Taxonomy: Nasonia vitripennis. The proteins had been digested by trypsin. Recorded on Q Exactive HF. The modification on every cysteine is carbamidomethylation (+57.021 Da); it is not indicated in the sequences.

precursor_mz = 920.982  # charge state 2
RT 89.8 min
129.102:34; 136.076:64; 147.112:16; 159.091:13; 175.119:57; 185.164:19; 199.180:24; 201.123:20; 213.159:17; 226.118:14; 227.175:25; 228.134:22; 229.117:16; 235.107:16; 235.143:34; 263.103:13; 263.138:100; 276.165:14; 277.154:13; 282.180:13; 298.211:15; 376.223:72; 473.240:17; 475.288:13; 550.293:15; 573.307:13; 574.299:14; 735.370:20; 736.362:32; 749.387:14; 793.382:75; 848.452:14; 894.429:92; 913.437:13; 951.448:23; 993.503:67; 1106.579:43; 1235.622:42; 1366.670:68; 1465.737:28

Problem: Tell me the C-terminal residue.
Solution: Arginine, R.

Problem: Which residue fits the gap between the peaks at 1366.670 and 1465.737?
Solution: For a gap of 99.067, the match is valine (V), with residue mass 99.068.

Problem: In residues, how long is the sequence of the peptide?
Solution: Residue count: 16.

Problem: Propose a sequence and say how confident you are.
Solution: VYLVMELVTGGELFDR
P(correct): 0.99

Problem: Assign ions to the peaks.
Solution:
* 136.076 = Imm-Y
* 175.119 = y1
* 185.164 = LV-CO internal
* 201.123 = VT internal
* 213.159 = LV internal
* 235.107 = FD-CO internal
* 235.143 = a2
* 263.103 = FD internal
* 263.138 = b2
* 277.154 = YL internal
* 376.223 = b3
* 473.240 = LVME internal
* 475.288 = b4
* 550.293 = y4
* 735.370 = b6
* 736.362 = y6
* 793.382 = y7
* 848.452 = b7
* 894.429 = y8
* 993.503 = y9
* 1106.579 = y10
* 1235.622 = y11
* 1366.670 = y12
* 1465.737 = y13

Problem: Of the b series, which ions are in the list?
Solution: b2, b3, b4, b6 and b7.

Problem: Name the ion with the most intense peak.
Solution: The ion b2 accounts for m/z 263.138: the first 2 residues (VY), charge 1+.

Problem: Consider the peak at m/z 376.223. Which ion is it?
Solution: The ion observed at m/z 376.223 is b3. It represents the first 3 residues (VYL), charge 1+.

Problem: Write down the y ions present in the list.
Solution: y1, y4, y6, y7, y8, y9, y10, y11, y12 and y13.